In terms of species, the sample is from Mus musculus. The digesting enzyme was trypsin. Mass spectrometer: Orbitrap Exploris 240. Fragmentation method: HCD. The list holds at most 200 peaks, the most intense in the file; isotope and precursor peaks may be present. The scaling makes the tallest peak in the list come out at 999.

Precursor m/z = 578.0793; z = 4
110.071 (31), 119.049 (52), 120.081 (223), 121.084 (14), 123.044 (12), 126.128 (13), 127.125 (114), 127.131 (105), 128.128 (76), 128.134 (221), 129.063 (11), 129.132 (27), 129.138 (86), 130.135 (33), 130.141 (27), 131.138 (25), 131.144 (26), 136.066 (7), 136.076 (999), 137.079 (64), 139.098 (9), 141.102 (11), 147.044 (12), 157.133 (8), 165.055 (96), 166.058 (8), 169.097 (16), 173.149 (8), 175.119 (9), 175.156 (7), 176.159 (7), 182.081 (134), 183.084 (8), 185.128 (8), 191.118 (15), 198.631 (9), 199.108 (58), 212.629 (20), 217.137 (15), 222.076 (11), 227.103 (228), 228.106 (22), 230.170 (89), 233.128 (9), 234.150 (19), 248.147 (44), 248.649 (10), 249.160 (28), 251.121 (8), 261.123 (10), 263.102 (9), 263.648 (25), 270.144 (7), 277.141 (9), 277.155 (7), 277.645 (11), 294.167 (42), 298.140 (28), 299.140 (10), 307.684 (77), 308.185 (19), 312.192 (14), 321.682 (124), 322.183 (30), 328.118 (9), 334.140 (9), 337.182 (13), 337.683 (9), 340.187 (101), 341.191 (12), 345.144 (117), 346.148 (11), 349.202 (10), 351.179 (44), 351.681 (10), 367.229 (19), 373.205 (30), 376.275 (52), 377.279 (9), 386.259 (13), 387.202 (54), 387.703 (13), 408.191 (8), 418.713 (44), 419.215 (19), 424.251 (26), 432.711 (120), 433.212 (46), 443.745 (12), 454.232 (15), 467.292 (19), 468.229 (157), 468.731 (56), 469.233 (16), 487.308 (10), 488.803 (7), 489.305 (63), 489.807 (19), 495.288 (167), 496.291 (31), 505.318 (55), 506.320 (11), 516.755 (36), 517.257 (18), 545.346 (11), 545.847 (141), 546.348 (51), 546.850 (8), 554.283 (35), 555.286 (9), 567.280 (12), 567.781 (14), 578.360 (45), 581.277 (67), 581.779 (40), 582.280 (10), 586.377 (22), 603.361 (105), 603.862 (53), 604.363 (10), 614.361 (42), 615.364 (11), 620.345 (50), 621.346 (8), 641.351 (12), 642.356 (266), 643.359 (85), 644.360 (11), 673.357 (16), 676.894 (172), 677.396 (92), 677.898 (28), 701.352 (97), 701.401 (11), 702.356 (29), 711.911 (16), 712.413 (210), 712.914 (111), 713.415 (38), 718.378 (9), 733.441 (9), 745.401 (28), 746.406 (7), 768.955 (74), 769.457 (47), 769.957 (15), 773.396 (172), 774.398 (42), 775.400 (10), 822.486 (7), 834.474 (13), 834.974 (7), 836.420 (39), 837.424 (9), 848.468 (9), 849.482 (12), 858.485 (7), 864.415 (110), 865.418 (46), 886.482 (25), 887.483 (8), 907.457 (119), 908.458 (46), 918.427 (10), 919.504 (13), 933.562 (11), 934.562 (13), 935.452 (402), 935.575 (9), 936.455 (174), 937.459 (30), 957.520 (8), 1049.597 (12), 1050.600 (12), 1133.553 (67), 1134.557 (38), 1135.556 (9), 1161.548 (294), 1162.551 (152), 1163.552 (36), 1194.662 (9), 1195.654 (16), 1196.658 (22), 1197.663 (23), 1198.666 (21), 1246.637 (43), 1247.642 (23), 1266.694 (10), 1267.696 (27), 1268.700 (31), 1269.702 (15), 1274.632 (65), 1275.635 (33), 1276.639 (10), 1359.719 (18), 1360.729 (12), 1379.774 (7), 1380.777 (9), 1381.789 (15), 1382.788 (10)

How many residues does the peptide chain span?
The peptide is 14 residues long.

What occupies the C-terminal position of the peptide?
Lysine, K.

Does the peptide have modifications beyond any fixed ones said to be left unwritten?
Yes, a TMT 6/10/11-plex tag on the N-terminus, a TMT 6/10/11-plex tag on K11 and a TMT 6/10/11-plex tag on K14.

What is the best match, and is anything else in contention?
[+229.1629]-HGAFMLAFDLK[+229.1629]DEK[+229.1629] 99%

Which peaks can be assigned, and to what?
376.275 is y1; 505.318 is y2; 620.345 is y3; 489.305 is y4^2; 545.847 is y5^2; 603.361 is y6^2; 676.894 is y7^2; 712.413 is y8^2; 768.955 is y9^2; 834.474 is y10^2; 367.229 is b1; 424.251 is b2; 212.629 is b2^2; 495.288 is b3; 248.147 is b3^2; 642.356 is b4; 321.682 is b4^2; 773.396 is b5; 387.202 is b5^2; 886.482 is b6; 443.745 is b6^2; 957.520 is b7; 487.308 is y2-18; 467.292 is a3; 614.361 is a4; 745.401 is a5; 858.485 is a6; 334.140 is int(AFD); 586.377 is int(DLK[+229.1629]); 701.401 is int(DLK[+229.1629]D); 733.441 is int(FDLK[+229.1629]); 110.071 is immonium H; 120.081 is immonium F; 230.170 is cleaved tag; 126.128 is reporter ion; 127.125 is reporter ion; 127.131 is reporter ion; 128.128 is reporter ion; 128.134 is reporter ion; 129.132 is reporter ion; 129.138 is reporter ion; 130.135 is reporter ion; 130.141 is reporter ion; 131.138 is reporter ion; 131.144 is reporter ion; 121.084 is immonium F M+1; 248.649 is b3^2 M+1; 322.183 is b4^2 M+1; 377.279 is y1 M+1; 387.703 is b5^2 M+1; 489.807 is y4^2 M+1; 496.291 is b3 M+1; 506.320 is y2 M+1; 546.348 is y5^2 M+1; 546.850 is y5^2 M+2; 603.862 is y6^2 M+1; 604.363 is y6^2 M+2; 615.364 is a4 M+1; 621.346 is y3 M+1; 643.359 is b4 M+1; 644.360 is b4 M+2; 677.396 is y7^2 M+1; 677.898 is y7^2 M+2; 712.914 is y8^2 M+1; 713.415 is y8^2 M+2; 746.406 is a5 M+1; 769.457 is y9^2 M+1; 769.957 is y9^2 M+2; 774.398 is b5 M+1; 775.400 is b5 M+2; 834.974 is y10^2 M+1; 887.483 is b6 M+1

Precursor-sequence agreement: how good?
Theoretical m/z 578.0787; mass error +1.0 ppm.

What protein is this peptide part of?
Alpha-1-acid glycoprotein 2 (Orm2, P07361), residues 126 to 139 (not unique: other genes encoding it, 1).